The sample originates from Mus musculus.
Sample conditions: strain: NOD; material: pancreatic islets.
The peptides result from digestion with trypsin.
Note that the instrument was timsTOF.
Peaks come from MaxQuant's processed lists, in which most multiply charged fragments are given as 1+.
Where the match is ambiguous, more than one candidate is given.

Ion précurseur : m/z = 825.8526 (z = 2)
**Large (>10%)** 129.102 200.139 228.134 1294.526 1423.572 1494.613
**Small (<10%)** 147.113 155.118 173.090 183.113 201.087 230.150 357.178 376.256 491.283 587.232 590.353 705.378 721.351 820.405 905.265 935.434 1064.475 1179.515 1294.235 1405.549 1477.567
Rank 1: [Carbamidomethyl]-VAEDDEDDDVDTKK, moderate, 75%
Measured neutral mass: 1649.691 Da
Assigned peaks: 129.102 -> a(1), 147.113 -> y(1), 173.090 -> AE-28 internal, 200.139 -> a(2), 201.087 -> AE internal, 228.134 -> b(2), 230.150 -> TK internal, 357.178 -> b(3), 376.256 -> y(3), 491.283 -> y(4), 587.232 -> b(5), 590.353 -> y(5), 705.378 -> y(6), 820.405 -> y(7), 935.434 -> y(8), 1064.475 -> y(9), 1294.526 -> y(11), 1405.549 -> y(12)-18, 1423.572 -> y(12), 1494.613 -> y(13)